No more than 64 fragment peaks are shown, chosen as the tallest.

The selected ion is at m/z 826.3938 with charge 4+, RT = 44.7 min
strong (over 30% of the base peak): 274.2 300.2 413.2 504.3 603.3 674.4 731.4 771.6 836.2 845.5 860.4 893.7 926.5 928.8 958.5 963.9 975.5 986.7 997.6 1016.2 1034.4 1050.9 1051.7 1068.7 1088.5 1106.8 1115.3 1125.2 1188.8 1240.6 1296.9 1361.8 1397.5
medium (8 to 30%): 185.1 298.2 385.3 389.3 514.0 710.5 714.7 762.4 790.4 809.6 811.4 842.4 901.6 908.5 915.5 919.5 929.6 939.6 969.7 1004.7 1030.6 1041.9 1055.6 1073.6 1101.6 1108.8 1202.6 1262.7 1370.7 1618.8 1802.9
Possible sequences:
1. ALDLPAEDTFEEDADELRALLDEGAVDDVR	very strong
Modified residues: none; Theoretical neutral mass: 3301.5474 Da
Peak labels:
185.1	b2
274.2	y2
300.2	b3
385.3	a4
389.3	y3
413.2	b4
504.3	y4
603.3	y5
674.4	y6
710.5	b7
731.4	y7
771.6	y14 2+
836.2	y15 2+
842.4	y8-H2O
860.4	y8
893.7	y16 2+
908.5	b9-H2O
926.5	b9
928.8	y17 2+ or b17-H2O 2+
975.5	y9
986.7	y18 2+
1016.2	b18 2+
1050.9	y19 2+
1051.7	b19 2+
1055.6	b10-H2O
1073.6	b10
1088.5	y10
1115.3	y20 2+
1202.6	b11
1361.8	y24 2+
1397.5	y25 2+

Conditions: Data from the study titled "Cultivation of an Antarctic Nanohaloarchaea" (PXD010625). Recorded for this sample: run type: fraction series; organism: Candidatus Nanohaloarchaeum antarcticus with Halorubrum lacusprofundi (enrichment co-culture); material: cells (whole cell protein extract); extract: SDS-PAGE gel slice, in-gel trypsin digest; fraction: gel slice below 52 kDa. Digested with trypsin. These spectra were measured on Orbitrap Fusion Lumos. MS2 resolution: low (0.5 m/z tolerance).